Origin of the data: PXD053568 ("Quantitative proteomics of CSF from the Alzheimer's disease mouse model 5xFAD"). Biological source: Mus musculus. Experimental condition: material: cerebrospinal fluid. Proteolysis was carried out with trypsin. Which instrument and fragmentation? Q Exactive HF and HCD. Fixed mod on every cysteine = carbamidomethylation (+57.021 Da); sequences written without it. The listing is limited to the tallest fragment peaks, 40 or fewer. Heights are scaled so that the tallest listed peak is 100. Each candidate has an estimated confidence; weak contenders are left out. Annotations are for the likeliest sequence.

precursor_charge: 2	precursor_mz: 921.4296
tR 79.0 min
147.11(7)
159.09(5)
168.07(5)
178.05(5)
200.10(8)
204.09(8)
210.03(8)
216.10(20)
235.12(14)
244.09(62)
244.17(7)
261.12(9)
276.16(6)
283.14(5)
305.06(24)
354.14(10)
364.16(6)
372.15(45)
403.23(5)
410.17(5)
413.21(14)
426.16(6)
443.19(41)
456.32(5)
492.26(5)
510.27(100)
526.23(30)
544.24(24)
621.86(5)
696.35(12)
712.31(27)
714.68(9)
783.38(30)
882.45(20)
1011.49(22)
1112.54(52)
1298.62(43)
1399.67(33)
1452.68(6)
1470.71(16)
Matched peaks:
- 147.11: y1
- 276.16: y2
- 413.21: y3
- 510.27: y4
- 696.35: y5
- 783.38: y6
- 882.45: y7
- 1011.49: y8
- 1112.54: y9
- 1298.62: y10
- 1399.67: y11
- 1470.71: y12
- 244.09: b3
- 372.15: b4
- 443.19: b5
- 544.24: b6
- 492.26: y4-18
- 354.14: b4-18
- 426.16: b5-17
- 526.23: b6-18
- 712.31: b7-18
- 216.10: a3
- 200.10: internal-AQ
- 235.12: internal-PH
- 364.16: internal-PHE
- 159.09: Imm-W
Candidates, best first:
  [Formyl]-SGAQATWTEVSWPHEK	85%
Calculated monoisotopic mass: 1840.8380 Da
Explained intensity: 86%
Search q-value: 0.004
From protein: Hemopexin (Hpx, Q91X72)
Location: 385-400
Taxon: Mus musculus
Measured neutral mass: 1840.845 Da
Order not shown by the fragments: S1-A3